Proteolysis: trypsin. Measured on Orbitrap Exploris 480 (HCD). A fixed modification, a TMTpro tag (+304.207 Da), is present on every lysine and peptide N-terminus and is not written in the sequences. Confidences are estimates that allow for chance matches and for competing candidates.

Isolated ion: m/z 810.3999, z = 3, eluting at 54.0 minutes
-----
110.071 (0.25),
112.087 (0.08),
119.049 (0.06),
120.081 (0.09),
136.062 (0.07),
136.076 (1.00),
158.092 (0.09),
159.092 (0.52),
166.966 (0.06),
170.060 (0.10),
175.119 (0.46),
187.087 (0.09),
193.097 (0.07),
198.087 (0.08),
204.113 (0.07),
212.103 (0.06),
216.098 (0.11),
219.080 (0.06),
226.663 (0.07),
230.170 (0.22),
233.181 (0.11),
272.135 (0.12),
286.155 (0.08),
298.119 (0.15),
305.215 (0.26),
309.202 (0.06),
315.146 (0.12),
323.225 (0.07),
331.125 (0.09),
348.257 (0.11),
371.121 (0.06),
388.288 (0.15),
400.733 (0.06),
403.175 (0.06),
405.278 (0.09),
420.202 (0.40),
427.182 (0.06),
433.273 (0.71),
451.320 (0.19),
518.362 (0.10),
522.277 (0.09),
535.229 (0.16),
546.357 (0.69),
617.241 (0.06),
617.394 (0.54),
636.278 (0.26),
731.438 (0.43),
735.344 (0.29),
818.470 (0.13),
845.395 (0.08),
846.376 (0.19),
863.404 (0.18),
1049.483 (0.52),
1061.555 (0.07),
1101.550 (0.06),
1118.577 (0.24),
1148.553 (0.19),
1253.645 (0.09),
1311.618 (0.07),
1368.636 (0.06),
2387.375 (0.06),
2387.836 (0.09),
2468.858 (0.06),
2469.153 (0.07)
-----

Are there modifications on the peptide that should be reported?
No, none to report.

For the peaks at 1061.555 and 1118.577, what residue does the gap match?
Here the gap is 57.022, a match for glycine (G) with its residue mass of 57.021.

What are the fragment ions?
175.12 -> y1 +R; 420.20 -> y3 +MN; 535.23 -> y4 +D; 636.28 -> y5 +T; 735.34 -> y6 +V; 863.40 -> y7 +Q; 1049.48 -> y8 +W; 1148.55 -> y9 +V; 1311.62 -> y10 +Y; 1368.64 -> y11 +G; 433.27 -> b1 +Q; 546.36 -> b2 +I; 617.39 -> b3 +A; 731.44 -> b4 +N; 818.47 -> b5 +S; 1061.56 -> b7 +QD; 1118.58 -> b8 +G; 158.09 -> y1-NH3; 272.14 -> y2-NH3; 403.18 -> y3-NH3; 845.40 -> y7-H2O; 846.38 -> y7-NH3; 1101.55 -> b8-NH3; 405.28 -> a1; 518.36 -> a2; 198.09 -> SQ-H2O internal; 216.10 -> SQ internal; 286.16 -> VW internal; 315.15 -> WQ internal; 331.13 -> SQD internal; 112.09 -> immonium R-NH3; 136.08 -> immonium Y; 159.09 -> immonium W; 305.22 -> intact tag

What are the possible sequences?
QIANSQDGYVWQVTDMNR (confidence 99%)

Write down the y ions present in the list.
y1, y3, y4, y5, y6, y7, y8, y9, y10 and y11.